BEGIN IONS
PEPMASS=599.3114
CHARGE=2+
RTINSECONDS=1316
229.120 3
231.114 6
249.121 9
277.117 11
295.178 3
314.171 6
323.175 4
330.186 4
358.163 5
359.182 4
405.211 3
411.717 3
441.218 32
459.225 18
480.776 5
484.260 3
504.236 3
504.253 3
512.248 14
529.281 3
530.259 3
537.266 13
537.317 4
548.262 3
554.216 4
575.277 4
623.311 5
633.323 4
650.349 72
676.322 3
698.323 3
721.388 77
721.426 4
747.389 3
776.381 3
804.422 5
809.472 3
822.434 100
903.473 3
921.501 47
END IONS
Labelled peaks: 537.266 = y4; 650.349 = y5; 721.388 = y6; 822.434 = y7; 411.717 = y7++; 921.501 = y8; 277.117 = b2; 776.381 = b7; 405.211 = y3-NH3; 633.323 = y5-NH3; 804.422 = y7-H2O; 459.225 = b4-H2O; 530.259 = b5-H2O; 249.121 = a2; 229.120 = internal LD
Rank 1: EFVTALDQFK - high, 99%
Mods: none | Share of listed intensity explained: 73% | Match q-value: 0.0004 | Protein match: Monothiol glutaredoxin (DAPK24_051320, A0AAV5RAF8) | Species: Pichia kluyveri | Neutral mass: 1196.608 Da

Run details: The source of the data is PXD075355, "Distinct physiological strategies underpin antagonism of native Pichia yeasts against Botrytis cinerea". Species in the dataset: Pichia kudriavzevii and Pichia kluyveri. Sample conditions: material: cells from culture; treatment: mono-culture. Proteins were proteolysed with trypsin. The mass spectrometer used for acquisition was timsTOF Pro.